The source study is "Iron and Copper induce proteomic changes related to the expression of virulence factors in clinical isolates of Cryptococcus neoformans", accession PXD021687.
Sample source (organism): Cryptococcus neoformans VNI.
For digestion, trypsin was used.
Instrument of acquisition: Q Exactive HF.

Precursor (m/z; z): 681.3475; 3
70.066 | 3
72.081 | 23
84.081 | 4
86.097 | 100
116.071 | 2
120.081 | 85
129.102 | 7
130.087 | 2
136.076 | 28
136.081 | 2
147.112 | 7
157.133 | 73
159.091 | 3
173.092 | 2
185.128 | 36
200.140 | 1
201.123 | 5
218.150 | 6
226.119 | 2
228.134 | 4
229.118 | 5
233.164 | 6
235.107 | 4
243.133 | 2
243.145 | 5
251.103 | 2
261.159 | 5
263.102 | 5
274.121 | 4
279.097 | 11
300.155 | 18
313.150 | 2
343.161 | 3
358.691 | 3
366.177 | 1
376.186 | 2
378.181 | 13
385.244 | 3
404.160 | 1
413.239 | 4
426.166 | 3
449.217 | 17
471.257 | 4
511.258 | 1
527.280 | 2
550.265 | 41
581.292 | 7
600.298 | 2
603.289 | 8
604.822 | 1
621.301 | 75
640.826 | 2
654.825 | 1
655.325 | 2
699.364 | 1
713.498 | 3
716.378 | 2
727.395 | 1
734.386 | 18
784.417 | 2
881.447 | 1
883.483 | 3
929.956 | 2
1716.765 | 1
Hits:
* AIDINKEVYDFLATAC[+57.0215]AK [0.99]
PTMs: carbamidomethylation on C16; Calculated monoisotopic mass: 2041.0190 Da; Intensity explained: 95%; Species: Cryptococcus neoformans; Order not fixed by the main ion series: A1-I2, K6-E7, Y9-D10
Interpreted peaks: 72.081 (immonium V) | 84.081 (immonium K-NH3) | 86.097 (immonium L/I) | 120.081 (immonium F) | 129.102 (y1-H2O) | 130.087 (y1-NH3) | 136.076 (immonium Y) | 147.112 (y1) | 157.133 (a2) | 173.092 (AT internal) | 185.128 (b2) | 200.140 (y2-H2O) | 201.123 (y2-NH3) | 218.150 (y2) | 228.134 (IN internal) | 229.118 (ID internal) | 233.164 (FL-CO internal) | 235.107 (DF-CO internal) | 243.145 (NK internal) | 251.103 (YD-CO internal) | 261.159 (FL internal) | 263.102 (DF internal) | 279.097 (YD internal) | 300.155 (b3) | 343.161 (DIN internal) | 358.691 (y7-H2O^2) | 376.186 (DFL internal) | 378.181 (y3) | 385.244 (a4) | 404.160 (ATAC[+57.0215] internal) | 413.239 (b4) | 426.166 (YDF internal) | 449.217 (y4) | 471.257 (DINK internal) | 527.280 (b5) | 550.265 (y5) | 581.292 (b10^2) | 603.289 (y6-H2O) | 621.301 (y6) | 654.825 (b11^2) | 655.325 (b11^2 M+1) | 716.378 (y7-H2O) | 734.386 (y7) | 784.417 (b7) | 881.447 (y8) | 883.483 (b8)